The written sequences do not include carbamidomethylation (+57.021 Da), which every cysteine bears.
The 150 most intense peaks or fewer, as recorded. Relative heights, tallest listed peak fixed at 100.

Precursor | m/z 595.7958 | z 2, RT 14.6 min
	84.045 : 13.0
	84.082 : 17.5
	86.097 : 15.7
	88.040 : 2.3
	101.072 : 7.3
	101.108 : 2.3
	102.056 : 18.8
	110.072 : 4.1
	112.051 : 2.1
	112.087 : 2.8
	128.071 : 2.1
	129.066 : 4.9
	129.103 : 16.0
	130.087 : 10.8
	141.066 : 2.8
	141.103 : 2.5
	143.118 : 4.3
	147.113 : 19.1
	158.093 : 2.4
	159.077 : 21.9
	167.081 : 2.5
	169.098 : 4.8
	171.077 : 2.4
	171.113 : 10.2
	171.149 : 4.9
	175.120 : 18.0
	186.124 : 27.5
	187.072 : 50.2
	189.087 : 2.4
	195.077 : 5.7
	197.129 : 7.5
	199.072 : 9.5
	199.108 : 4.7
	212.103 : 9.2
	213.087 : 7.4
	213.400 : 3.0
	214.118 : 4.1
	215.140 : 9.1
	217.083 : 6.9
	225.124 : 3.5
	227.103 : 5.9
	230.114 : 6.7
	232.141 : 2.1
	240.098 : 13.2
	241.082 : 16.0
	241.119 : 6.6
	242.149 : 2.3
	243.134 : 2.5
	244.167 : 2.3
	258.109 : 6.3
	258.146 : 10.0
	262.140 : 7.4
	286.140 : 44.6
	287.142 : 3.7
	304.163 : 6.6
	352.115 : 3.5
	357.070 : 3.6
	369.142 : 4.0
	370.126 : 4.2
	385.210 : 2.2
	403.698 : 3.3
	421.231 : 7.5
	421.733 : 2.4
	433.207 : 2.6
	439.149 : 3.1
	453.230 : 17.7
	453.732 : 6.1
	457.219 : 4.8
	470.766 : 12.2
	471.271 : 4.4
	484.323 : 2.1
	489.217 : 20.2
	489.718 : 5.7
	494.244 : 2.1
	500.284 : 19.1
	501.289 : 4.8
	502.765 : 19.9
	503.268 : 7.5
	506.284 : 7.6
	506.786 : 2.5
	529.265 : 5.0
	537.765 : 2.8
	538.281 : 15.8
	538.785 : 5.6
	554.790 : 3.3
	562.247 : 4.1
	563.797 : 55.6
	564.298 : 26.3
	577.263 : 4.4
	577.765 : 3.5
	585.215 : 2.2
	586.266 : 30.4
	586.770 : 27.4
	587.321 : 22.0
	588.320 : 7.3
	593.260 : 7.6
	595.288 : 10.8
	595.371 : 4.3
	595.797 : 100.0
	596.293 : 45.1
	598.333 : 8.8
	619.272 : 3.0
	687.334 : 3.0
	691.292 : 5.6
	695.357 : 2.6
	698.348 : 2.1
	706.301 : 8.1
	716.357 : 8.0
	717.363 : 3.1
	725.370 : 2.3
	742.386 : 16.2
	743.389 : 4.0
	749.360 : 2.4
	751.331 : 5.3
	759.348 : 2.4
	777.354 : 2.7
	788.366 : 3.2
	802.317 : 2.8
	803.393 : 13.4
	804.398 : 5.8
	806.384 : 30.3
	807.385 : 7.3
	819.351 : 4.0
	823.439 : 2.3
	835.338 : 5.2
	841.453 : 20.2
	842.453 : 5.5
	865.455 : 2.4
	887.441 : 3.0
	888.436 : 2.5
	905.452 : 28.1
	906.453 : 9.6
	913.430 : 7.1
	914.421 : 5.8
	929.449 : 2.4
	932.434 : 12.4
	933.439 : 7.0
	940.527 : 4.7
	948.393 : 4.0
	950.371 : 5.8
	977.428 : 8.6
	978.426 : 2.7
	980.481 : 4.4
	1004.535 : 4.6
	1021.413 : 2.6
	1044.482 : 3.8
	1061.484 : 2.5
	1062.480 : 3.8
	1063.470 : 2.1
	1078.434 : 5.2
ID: DAVVGRPSM[Oxidation]DK - confident, 99%
PTMs: oxidation on M9 | Chemical formula: C48H83N15O18S | Monoisotopic mass: 1189.5761 Da | Precursor error: +0.8 ppm | Bond coverage: 8 of 10 | Protein: Atlastin-3 (ATL3, Q6DD88) | Position in protein: 528-538 | Organism: Homo sapiens | Precursor neutral mass: 1189.577 Da | Order not shown by the fragments: P7-M9
Interpreted peaks: 147.113 -> y1, 262.140 -> y2, 593.260 -> y5, 749.360 -> y6, 806.384 -> y7, 403.698 -> y7 2+, 905.452 -> y8, 453.230 -> y8 2+, 502.765 -> y9 2+, 538.281 -> y10 2+, 187.072 -> b2, 286.140 -> b3, 385.210 -> b4, 598.333 -> b6, 929.449 -> b9, 1044.482 -> b10, 129.103 -> y1-H2O, 130.087 -> y1-NH3, 529.265 -> y5-CH4SO, 742.386 -> y7-CH4SO, 841.453 -> y8-CH4SO, 887.441 -> y8-H2O, 421.231 -> y8-CH4SO 2+, 940.527 -> y9-CH4SO, 470.766 -> y9-CH4SO 2+, 506.284 -> y10-CH4SO 2+, 865.455 -> b9-CH4SO, 980.481 -> b10-CH4SO, 88.040 -> a1, 159.077 -> a2, 258.146 -> a3, 563.797 -> p-CH4SO 2+, 595.797 -> p 2+, 84.082 -> immonium K-NH3, 101.108 -> immonium K, 112.087 -> immonium R-NH3, 287.142 -> b3 isotope, 421.733 -> y8-CH4SO 2+ isotope, 453.732 -> y8 2+ isotope, 471.271 -> y9-CH4SO 2+ isotope, 503.268 -> y9 2+ isotope, 506.786 -> y10-CH4SO 2+ isotope, 538.785 -> y10 2+ isotope, 564.298 -> p-CH4SO 2+ isotope, 596.293 -> p 2+ isotope, 743.389 -> y7-CH4SO isotope, 807.385 -> y7 isotope, 842.453 -> y8-CH4SO isotope, 906.453 -> y8 isotope
Likely co-fragmented peptide: LGADESEEEGR (2+, m/z 596.26): 171.113 -> b2, 175.120 -> y1, 232.141 -> y2, 242.149 -> b3, 619.272 -> y5, 706.301 -> y6, 950.371 -> y8, 1021.413 -> y9, 1078.434 -> y10

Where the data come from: The sample material stems from Homo sapiens. Recorded for this sample: treatment: vehicle (DMSO); time: 7 h; method: label-free. Cleaved with trypsin. MS2 fragmentation method: HCD.